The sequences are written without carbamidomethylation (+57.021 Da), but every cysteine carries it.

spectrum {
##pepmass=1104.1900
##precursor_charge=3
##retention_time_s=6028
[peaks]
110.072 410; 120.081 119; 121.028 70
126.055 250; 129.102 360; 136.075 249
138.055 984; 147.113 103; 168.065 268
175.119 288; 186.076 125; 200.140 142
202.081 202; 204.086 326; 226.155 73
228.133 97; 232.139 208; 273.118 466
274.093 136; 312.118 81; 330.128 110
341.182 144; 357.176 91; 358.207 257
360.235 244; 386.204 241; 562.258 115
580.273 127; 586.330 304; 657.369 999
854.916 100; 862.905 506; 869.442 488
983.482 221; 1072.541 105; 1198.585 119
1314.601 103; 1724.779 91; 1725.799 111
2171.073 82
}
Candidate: ASNLENSTYDLYTIPKDADSQNPDAPEGKR as its M+1 isotope [90%]
Modified residues: none
Elemental formula: C140H217N39O54
Theoretical neutral mass: 3308.5433 Da
Explained intensity: 54%
Bond coverage: 10 of 29
Source protein: Coatomer subunit alpha (COPA, P53621)
Species: Homo sapiens
Stretches of unproven order: A1-N3, E5-I14, P15-D19, S20-Q21, P23-D24, P26-E27, G28-K29
Identified fragments:
* 175.119 = y1
* 360.235 = y3
* 586.330 = y5
* 657.369 = y6
* 869.442 = y8
* 983.482 = y9
* 1198.585 = y11
* 862.905 = y16(2+)
* 273.118 = b3
* 386.204 = b4
* 358.207 = a4
* 200.140 = internal NL-CO
* 202.081 = internal SN
* 226.155 = internal PK
* 228.133 = internal NL
* 341.182 = internal PKD
* 357.176 = internal NLE
* 136.075 = imm(Y)

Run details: The sample was sourced from Homo sapiens. Sample conditions: material: primary fibroblasts; treatment: untreated control; extract: cytoplasmic fraction; method: LC-MS/MS data-dependent, Q Exactive, label-free. Enzymatic digestion was performed using trypsin. MS2 fragmentation method: HCD.